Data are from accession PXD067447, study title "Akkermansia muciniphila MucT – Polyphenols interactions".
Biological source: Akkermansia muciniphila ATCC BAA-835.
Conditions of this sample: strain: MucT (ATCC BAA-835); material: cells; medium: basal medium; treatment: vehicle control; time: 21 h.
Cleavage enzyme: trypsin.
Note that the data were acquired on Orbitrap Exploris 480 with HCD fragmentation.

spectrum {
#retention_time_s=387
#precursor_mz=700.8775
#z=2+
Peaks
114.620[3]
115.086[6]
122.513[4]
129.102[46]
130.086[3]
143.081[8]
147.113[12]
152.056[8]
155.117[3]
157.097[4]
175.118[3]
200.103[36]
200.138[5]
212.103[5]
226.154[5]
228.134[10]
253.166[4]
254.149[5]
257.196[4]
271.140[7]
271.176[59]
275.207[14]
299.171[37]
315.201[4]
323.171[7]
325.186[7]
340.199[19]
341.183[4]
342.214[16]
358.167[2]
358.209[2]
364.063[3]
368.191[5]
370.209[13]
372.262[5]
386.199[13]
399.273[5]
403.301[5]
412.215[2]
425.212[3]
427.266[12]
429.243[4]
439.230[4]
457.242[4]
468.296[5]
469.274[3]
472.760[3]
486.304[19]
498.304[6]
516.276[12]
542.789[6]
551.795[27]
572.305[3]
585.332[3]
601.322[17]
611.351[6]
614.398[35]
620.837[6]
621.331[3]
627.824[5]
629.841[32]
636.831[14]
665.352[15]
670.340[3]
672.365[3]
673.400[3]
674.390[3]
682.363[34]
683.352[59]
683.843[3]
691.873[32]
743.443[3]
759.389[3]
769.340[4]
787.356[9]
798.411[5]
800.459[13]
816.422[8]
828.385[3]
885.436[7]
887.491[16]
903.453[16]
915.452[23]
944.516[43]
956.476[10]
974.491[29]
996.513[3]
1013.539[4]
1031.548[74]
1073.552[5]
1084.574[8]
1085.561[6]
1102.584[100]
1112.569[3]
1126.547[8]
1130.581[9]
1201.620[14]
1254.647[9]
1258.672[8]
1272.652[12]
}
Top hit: not identified
Precursor neutral mass: 1399.740 Da